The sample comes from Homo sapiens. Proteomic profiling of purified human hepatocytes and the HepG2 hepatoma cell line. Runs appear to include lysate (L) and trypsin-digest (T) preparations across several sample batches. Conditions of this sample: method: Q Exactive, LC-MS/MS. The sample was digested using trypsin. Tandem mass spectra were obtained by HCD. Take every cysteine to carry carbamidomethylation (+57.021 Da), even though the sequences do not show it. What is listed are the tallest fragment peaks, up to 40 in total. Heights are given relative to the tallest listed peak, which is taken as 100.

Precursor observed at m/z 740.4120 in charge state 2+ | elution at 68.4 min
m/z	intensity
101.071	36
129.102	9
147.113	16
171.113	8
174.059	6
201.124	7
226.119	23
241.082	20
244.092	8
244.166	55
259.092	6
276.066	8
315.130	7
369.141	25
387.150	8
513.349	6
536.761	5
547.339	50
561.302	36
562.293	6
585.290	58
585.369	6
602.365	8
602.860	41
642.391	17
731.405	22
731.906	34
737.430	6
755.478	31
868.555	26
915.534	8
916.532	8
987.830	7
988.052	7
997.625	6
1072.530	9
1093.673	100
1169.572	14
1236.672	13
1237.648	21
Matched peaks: y1 at 147.11, y2 at 244.17, y4 at 513.35, y5 at 642.39, y6 at 755.48, y7 at 868.56, y9 at 1093.67, y9 2+ at 547.34, b2 at 259.09, b3 at 387.15, b9 2+ at 562.29, b10 at 1236.67, y1-H2O at 129.10, y10-H2O 2+ at 602.37, y10-NH3 2+ at 602.86, b2-H2O at 241.08, b3-H2O at 369.14, parent-H2O 2+ at 731.41, parent-NH3 2+ at 731.91, internal QP at 226.12, internal PQLLER at 737.43, Imm-Q at 101.07
What it could be:
- EEQPQLLERIPK - firm
Mods: none; Theoretical neutral mass: 1478.8093 Da; Error: +0.1 ppm; Bond coverage: 9 of 11